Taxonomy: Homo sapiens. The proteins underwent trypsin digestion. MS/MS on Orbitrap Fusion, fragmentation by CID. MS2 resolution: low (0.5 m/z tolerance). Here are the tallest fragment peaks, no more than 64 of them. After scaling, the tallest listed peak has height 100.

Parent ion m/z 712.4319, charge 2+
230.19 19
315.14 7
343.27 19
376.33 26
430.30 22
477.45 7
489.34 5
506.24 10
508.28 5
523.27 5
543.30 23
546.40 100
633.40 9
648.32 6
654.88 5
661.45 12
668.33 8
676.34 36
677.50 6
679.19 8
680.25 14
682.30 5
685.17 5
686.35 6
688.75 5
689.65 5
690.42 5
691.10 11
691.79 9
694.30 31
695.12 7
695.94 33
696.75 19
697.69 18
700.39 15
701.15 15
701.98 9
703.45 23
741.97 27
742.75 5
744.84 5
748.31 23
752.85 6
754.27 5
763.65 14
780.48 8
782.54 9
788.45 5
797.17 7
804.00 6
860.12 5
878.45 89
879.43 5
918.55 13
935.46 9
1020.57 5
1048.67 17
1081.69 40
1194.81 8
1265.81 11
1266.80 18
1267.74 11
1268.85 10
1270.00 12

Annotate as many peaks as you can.
a1 315.14, b1 343.27, y1 376.33, y2 489.34, b2 506.24, y3 546.40, a3 648.32, y4 661.45, b3 676.34, b3 M+1 677.50, precursor-H2O^2 703.45, y5 748.31, b4 763.65, b5 878.45, b5 M+1 879.43, y6 918.55, b6 935.46, a7 1020.57, b7 1048.67, y7 1081.69

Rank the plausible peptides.
1. (tmt)-IYK(ac)SDGIK(tmt) 0.99

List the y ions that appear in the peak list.
y1, y2, y3, y4, y5, y6 and y7.

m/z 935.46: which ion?
m/z 935.46 corresponds to b6, i.e. the first 6 residues (IYKSDG), charge 1+.